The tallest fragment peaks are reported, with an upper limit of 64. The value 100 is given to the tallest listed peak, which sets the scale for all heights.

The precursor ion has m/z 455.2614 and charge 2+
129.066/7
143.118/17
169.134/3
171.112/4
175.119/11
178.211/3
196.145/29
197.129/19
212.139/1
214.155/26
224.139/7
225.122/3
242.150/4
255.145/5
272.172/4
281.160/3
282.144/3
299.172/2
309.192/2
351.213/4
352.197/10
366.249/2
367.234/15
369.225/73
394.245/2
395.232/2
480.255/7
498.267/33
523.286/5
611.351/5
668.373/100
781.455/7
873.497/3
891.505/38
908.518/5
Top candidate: QIGIEPPR
Certainty: very strong, 99%
Calculated monoisotopic mass: 908.5080 Da
Mass error: +0.3 ppm
Measured neutral mass: 908.508 Da
Residues whose order the peaks leave open: none
Matched peaks:
* 143.118 = int. IG-CO
* 171.112 = int. IG
* 175.119 = y(1)
* 214.155 = a(2)
* 224.139 = b(2)-H2O
* 225.122 = b(2)-NH3
* 242.150 = b(2)
* 255.145 = y(2)-NH3
* 272.172 = y(2)
* 281.160 = b(3)-H2O
* 282.144 = b(3)-NH3
* 299.172 = b(3)
* 351.213 = y(3)-H2O
* 352.197 = y(3)-NH3
* 369.225 = y(3)
* 394.245 = b(4)-H2O
* 395.232 = b(4)-NH3
* 480.255 = y(4)-H2O
* 498.267 = y(4)
* 523.286 = b(5)-H2O
* 611.351 = y(5)
* 668.373 = y(6)
* 781.455 = y(7)

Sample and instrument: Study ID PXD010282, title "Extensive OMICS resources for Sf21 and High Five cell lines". Organisms in this study: Spodoptera frugiperda and Trichoplusia ni. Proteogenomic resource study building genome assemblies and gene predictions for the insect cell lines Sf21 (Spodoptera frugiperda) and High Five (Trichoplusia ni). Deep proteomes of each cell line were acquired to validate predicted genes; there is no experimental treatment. Enzymatic digestion was performed using trypsin. These are deconvoluted peaks, so an ion of higher charge, the precursor included, can appear at its 1+ m/z.